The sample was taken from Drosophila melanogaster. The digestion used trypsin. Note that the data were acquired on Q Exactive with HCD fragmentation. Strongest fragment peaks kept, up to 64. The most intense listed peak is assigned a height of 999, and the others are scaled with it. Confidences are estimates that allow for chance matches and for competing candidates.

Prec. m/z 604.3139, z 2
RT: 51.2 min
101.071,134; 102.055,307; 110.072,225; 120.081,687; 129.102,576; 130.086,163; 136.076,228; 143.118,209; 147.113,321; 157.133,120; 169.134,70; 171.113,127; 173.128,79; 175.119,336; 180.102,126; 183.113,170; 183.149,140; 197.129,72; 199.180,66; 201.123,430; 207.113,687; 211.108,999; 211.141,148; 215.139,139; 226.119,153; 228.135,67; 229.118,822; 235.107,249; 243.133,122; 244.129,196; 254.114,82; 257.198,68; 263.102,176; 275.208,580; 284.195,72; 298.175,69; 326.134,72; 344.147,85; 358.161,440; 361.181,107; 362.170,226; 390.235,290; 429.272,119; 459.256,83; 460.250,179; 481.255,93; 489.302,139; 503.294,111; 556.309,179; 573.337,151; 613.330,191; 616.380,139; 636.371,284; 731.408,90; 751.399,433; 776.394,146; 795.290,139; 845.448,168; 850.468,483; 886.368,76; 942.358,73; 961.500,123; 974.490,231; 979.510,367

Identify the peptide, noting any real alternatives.
(ac)-SVEVDFVDKK
Confidence: 99%

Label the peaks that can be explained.
102.055 a1+ | 120.081 immonium F | 129.102 y1-H2O+ | 130.086 y1-NH3+ | 147.113 y1+ | 201.123 a2+ | 211.108 b2-H2O+ | 229.118 b2+ | 235.107 internal-DF-CO | 244.129 internal-DK | 257.198 y2-H2O+ | 263.102 internal-DF | 275.208 y2+ | 326.134 internal-EVD-H2O | 344.147 internal-EVD | 358.161 b3+ | 362.170 internal-VDF | 390.235 y3+ | 481.255 y8-H2O++ | 489.302 y4+ | 636.371 y5+ | 751.399 y6+ | 850.468 y7+ | 961.500 y8-H2O+ | 979.510 y8+

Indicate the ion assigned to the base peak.
Assignment for m/z 211.108: b2-H2O+, i.e. the first 2 residues (SV), charge 1+ after loss of water.

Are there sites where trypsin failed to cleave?
The chain stayed uncut after K9, which makes 1.

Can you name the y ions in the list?
y1, y2, y3, y4, y5, y6, y7 and y8.

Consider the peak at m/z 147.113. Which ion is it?
m/z 147.113, ion y1+, the last residue (K), charge 1+.